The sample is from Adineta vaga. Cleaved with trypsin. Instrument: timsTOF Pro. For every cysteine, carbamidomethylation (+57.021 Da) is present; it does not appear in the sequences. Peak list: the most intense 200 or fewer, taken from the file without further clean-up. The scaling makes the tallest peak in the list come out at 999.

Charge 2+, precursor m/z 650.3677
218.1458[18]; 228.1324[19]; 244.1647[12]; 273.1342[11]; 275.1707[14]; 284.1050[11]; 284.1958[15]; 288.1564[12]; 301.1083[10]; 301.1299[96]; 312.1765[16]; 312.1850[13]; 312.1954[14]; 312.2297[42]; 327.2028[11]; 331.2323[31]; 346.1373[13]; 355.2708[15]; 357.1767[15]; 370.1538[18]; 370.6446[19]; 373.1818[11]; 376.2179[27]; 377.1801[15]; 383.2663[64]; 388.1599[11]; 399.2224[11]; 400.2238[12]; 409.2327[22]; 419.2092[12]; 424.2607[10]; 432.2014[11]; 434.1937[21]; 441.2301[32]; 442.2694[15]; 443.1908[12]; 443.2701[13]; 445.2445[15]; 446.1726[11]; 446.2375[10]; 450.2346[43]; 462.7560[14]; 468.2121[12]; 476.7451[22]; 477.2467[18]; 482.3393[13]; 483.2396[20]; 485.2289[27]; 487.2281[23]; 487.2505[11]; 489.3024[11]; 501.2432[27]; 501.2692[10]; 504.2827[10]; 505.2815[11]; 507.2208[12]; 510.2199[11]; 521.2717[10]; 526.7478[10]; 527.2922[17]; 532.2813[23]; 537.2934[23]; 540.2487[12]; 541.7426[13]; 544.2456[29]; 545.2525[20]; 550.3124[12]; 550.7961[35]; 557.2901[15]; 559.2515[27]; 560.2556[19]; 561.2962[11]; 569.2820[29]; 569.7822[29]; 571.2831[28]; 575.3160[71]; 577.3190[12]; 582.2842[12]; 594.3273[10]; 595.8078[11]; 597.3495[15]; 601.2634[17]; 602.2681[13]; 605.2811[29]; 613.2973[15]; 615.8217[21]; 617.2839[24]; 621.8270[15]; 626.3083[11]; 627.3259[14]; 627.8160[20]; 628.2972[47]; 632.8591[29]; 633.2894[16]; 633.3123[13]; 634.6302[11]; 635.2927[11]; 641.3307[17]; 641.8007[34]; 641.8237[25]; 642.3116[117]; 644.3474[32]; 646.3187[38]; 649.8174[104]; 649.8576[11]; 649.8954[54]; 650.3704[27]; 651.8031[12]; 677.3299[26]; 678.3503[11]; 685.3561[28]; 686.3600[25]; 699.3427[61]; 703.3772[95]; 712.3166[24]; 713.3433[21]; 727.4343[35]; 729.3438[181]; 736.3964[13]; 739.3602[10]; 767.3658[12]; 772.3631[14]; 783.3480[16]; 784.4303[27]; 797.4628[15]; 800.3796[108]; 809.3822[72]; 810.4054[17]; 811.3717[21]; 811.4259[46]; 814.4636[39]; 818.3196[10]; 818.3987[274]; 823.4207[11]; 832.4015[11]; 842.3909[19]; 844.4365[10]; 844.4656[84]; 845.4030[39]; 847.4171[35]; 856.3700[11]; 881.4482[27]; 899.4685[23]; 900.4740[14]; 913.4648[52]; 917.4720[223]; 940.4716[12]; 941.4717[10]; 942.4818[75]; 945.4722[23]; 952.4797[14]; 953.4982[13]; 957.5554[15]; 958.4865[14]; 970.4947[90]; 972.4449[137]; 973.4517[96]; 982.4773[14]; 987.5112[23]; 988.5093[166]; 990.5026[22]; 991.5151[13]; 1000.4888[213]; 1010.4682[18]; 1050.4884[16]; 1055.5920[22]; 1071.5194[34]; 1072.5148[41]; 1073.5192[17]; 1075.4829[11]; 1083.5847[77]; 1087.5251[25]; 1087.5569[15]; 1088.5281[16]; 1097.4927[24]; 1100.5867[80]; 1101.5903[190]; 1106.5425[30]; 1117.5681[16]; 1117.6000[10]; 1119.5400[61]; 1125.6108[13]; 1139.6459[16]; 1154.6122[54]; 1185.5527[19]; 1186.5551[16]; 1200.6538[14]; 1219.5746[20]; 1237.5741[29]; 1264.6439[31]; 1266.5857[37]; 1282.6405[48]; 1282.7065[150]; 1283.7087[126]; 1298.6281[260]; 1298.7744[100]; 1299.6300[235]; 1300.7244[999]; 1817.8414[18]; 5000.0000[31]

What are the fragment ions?
275.17 -> y3, 376.22 -> y4, 504.28 -> y5, 575.32 -> y6, 288.16 -> y6++, 703.38 -> y7, 818.40 -> y8, 917.47 -> y9, 988.51 -> y10, 1101.59 -> y11, 1200.65 -> y12, 312.23 -> b3, 383.27 -> b4, 482.34 -> b5, 487.25 -> y5-NH3, 685.36 -> y7-H2O, 800.38 -> y8-H2O, 899.47 -> y9-H2O, 450.23 -> y9-H2O++, 970.49 -> y10-H2O, 1083.58 -> y11-H2O, 355.27 -> a4, 650.37 -> parent++, 284.20 -> internal-VLA, 399.22 -> internal-LAVD, 443.19 -> internal-DQAQ, 900.47 -> y9-H2O isotope

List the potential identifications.
VVLAVDQAQTGAK
Assignment confidence: almost certain
Another precursor seems to contribute: INVYYNEAAGGK/2 at m/z 649.83, with 228.13 -> b2, 327.20 -> b3, 646.32 -> y7, 809.38 -> y8, 972.44 -> y9, 1071.52 -> y10, 1185.55 -> y11